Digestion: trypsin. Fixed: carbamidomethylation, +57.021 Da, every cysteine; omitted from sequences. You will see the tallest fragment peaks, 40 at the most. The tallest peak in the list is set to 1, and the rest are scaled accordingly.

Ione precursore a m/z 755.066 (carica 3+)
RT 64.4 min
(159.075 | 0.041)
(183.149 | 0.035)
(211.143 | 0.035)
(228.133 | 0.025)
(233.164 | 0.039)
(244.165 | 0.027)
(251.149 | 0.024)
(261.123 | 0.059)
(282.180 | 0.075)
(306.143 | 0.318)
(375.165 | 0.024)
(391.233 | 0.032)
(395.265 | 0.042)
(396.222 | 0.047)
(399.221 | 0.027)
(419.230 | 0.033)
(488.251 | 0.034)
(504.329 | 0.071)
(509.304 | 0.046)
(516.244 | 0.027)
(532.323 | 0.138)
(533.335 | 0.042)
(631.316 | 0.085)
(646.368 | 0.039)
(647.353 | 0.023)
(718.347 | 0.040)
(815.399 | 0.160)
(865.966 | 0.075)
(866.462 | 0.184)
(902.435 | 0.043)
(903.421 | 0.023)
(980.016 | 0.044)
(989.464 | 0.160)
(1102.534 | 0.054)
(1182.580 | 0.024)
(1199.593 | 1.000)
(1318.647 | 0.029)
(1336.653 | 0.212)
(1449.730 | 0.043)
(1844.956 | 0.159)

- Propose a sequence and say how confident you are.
  TGFLNPLALHPISSPSPSGQSR, probability 99%

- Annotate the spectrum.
  159.075 is b2, 183.149 is internal PL-CO, 211.143 is internal PL, 228.133 is internal LN, 251.149 is internal LH, 282.180 is internal PLA, 306.143 is b3, 391.233 is a4, 395.265 is internal PLAL, 396.222 is internal NPLA, 419.230 is b4, 516.244 is b5-NH3, 532.323 is internal PLALH, 631.316 is y6, 718.347 is y7, 815.399 is y8, 865.966 is y17++, 902.435 is y9, 989.464 is y10, 1102.534 is y11, 1182.580 is y12-NH3, 1199.593 is y12, 1318.647 is y13-H2O, 1336.653 is y13, 1449.730 is y14, 1844.956 is y18